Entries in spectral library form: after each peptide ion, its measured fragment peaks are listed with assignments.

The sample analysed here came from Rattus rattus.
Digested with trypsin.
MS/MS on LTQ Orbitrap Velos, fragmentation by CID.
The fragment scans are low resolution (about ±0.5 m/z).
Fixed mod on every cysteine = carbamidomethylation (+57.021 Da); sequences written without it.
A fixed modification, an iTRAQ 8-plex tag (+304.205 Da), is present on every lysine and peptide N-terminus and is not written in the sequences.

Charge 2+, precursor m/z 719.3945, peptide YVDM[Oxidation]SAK
moz: 305.31 h: 3
moz: 440.32 h: 5 ann: a1
moz: 451.38 h: 9 ann: y1
moz: 468.31 h: 17 ann: b1
moz: 469.33 h: 3 ann: b1 isotope
moz: 567.35 h: 9 ann: b2
moz: 609.44 h: 4 ann: y3
moz: 620.33 h: 5
moz: 648.41 h: 3
moz: 653.00 h: 3
moz: 670.29 h: 8
moz: 682.42 h: 25 ann: b3
moz: 683.43 h: 6 ann: b3 isotope
moz: 686.80 h: 15
moz: 687.58 h: 100
moz: 688.45 h: 3
moz: 691.50 h: 6
moz: 692.50 h: 10
moz: 756.46 h: 10 ann: y4
moz: 757.49 h: 3 ann: y4 isotope
moz: 807.53 h: 6
moz: 834.47 h: 3
moz: 871.52 h: 7 ann: y5
moz: 906.65 h: 8
moz: 970.56 h: 10 ann: y6
moz: 971.58 h: 3 ann: y6 isotope
moz: 987.61 h: 3 ann: b6
moz: 1069.62 h: 19
moz: 1070.60 h: 9
moz: 1115.58 h: 3
moz: 1131.67 h: 3
moz: 1132.65 h: 5
moz: 1133.60 h: 23
moz: 1134.60 h: 12
moz: 1155.64 h: 6
moz: 1217.57 h: 3
moz: 1218.56 h: 4
moz: 1219.59 h: 7
moz: 1220.60 h: 3
moz: 1293.69 h: 3
Probability: 99%